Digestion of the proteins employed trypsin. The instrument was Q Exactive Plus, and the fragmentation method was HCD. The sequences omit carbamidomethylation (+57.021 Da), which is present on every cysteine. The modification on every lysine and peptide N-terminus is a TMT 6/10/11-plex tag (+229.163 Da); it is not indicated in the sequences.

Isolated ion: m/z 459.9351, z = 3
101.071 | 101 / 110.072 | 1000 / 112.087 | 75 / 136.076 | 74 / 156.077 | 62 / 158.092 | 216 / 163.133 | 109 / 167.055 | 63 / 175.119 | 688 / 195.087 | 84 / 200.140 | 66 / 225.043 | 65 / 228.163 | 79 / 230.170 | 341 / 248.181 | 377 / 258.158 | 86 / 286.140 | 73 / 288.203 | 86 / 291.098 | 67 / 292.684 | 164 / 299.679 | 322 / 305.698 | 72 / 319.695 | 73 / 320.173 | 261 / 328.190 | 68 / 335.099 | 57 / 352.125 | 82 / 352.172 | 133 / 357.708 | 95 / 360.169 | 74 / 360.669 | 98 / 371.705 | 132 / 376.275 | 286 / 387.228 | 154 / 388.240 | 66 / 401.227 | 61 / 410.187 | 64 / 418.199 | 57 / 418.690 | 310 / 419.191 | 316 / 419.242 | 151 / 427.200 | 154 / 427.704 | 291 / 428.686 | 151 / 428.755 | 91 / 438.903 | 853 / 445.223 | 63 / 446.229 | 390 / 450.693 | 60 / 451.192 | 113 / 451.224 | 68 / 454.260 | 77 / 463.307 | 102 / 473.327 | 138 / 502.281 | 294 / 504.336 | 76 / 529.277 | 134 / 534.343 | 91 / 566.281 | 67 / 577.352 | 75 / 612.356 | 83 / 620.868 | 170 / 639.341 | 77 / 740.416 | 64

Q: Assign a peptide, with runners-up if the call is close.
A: HGTIYNSK (secure)

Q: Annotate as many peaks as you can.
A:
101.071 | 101 ? / 110.072 | 1000 imm. H / 112.087 | 75 ? / 136.076 | 74 imm. Y / 156.077 | 62 ? / 158.092 | 216 ? / 163.133 | 109 ? / 167.055 | 63 ? / 175.119 | 688 ? / 195.087 | 84 ? / 200.140 | 66 ? / 225.043 | 65 ? / 228.163 | 79 ? / 230.170 | 341 tag ion / 248.181 | 377 ? / 258.158 | 86 ? / 286.140 | 73 ? / 288.203 | 86 ? / 291.098 | 67 ? / 292.684 | 164 ? / 299.679 | 322 ? / 305.698 | 72 ? / 319.695 | 73 b4(2+) / 320.173 | 261 ? / 328.190 | 68 ? / 335.099 | 57 ? / 352.125 | 82 ? / 352.172 | 133 ? / 357.708 | 95 ? / 360.169 | 74 ? / 360.669 | 98 ? / 371.705 | 132 ? / 376.275 | 286 y1 / 387.228 | 154 ? / 388.240 | 66 ? / 401.227 | 61 b5(2+) / 410.187 | 64 ? / 418.199 | 57 ? / 418.690 | 310 ? / 419.191 | 316 ? / 419.242 | 151 ? / 427.200 | 154 ? / 427.704 | 291 ? / 428.686 | 151 ? / 428.755 | 91 ? / 438.903 | 853 ? / 445.223 | 63 ? / 446.229 | 390 ? / 450.693 | 60 ? / 451.192 | 113 ? / 451.224 | 68 ? / 454.260 | 77 precursor-NH3(3+) / 463.307 | 102 y2 / 473.327 | 138 ? / 502.281 | 294 ? / 504.336 | 76 ? / 529.277 | 134 ? / 534.343 | 91 ? / 566.281 | 67 ? / 577.352 | 75 y3 / 612.356 | 83 ? / 620.868 | 170 ? / 639.341 | 77 ? / 740.416 | 64 y4